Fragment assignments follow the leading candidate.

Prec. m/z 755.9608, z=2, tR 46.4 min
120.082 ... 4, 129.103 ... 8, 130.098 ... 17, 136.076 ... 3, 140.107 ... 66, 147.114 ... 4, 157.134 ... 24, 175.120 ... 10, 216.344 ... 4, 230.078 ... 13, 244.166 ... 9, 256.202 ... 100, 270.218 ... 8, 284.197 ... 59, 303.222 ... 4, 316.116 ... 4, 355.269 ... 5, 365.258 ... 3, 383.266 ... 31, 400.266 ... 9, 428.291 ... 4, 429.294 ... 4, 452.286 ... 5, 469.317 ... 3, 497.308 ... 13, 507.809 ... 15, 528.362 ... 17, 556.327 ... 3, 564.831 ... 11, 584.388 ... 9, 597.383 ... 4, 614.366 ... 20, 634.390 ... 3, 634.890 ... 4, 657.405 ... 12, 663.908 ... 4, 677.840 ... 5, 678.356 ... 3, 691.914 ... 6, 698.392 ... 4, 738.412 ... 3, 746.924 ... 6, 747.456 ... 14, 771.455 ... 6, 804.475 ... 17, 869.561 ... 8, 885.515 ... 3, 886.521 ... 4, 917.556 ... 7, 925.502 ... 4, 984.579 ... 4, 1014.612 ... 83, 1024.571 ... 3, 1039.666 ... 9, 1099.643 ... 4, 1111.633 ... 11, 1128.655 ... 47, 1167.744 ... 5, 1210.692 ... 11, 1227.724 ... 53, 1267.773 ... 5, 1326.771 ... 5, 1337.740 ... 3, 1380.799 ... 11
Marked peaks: 120.082 immonium F | 129.103 y1-H2O+ | 147.114 y1+ | 157.134 a1+ | 244.166 y2+ | 256.202 a2+ | 284.197 b2+ | 355.269 a3+ | 365.258 b3-H2O+ | 383.266 b3+ | 400.266 y3+ | 469.317 a4+ | 497.308 b4+ | 507.809 y8++ | 528.362 y4+ | 556.327 b9++ | 564.831 y9++ | 614.366 y10++ | 657.405 y5+ | 771.455 int(PLFEKR) | 804.475 y6+ | 917.556 y7+ | 1014.612 y8+ | 1128.655 y9+ | 1210.692 y10-NH3+ | 1227.724 y10+
Putative peptide: K[Propionyl]VVNPLFEKRPK (90%)
Modifications: propionylation on K1 | Molecular formula: C71H119N19O17 | Bonds covered: 10 of 11 | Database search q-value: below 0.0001 | Protein match: Large ribosomal subunit protein eL8 (RPL7A, P62424) | Protein positions: 26-37 | Protein's organism: Homo sapiens | Residues whose order the peaks leave open: K1-V2

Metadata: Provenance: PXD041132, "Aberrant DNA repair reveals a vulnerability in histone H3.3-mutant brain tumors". Sample origin: Homo sapiens. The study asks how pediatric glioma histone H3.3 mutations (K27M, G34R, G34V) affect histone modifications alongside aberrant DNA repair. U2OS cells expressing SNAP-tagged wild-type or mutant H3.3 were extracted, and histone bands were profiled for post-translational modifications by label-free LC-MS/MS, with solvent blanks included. The sample: strain: U2OS; material: cells (histone gel bands from total extract). Enzyme used for proteolysis: trypsin. The peptide ions were fragmented by HCD; the mass spectrometer was Q Exactive HF.